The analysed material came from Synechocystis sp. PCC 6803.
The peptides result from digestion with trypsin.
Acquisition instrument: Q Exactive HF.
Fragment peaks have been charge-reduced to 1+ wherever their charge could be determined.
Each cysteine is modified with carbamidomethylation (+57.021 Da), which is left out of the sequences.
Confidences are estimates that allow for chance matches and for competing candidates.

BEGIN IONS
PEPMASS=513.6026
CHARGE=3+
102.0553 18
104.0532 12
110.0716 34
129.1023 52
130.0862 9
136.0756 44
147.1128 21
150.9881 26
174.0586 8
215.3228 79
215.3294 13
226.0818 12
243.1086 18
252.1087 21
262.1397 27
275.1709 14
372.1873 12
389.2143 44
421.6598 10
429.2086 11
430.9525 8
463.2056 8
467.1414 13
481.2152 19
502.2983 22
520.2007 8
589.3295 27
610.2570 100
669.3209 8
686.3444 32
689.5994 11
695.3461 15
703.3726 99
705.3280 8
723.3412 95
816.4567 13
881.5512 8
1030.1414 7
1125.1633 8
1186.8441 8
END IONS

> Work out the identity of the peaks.
102.0553	immonium E
110.0716	immonium H
129.1023	y1-H2O
130.0862	y1-NH3
147.1128	y1
243.1086	int(NQ)
252.1087	b2
275.1709	y2
372.1873	y3-NH3
389.2143	y3
429.2086	int(NSIN)
463.2056	b4-H2O
481.2152	b4
502.2983	y4
589.3295	y5
610.2570	b5
686.3444	y6-NH3
695.3461	a6
703.3726	y6
705.3280	b6-H2O
723.3412	b6
816.4567	y7

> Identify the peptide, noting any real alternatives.
HNQTELINSINQK [almost certain]

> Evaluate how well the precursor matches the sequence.
The computed m/z is 513.6022; the error is therefore +0.7 ppm.

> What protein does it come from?
Slr0376 protein (slr0376, Q55590), residues 79 to 91.

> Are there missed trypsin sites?
Count: 0.

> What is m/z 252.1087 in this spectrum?
Ion: b2. m/z: 252.1087. Corresponds to the first 2 residues (HN), charge 1+.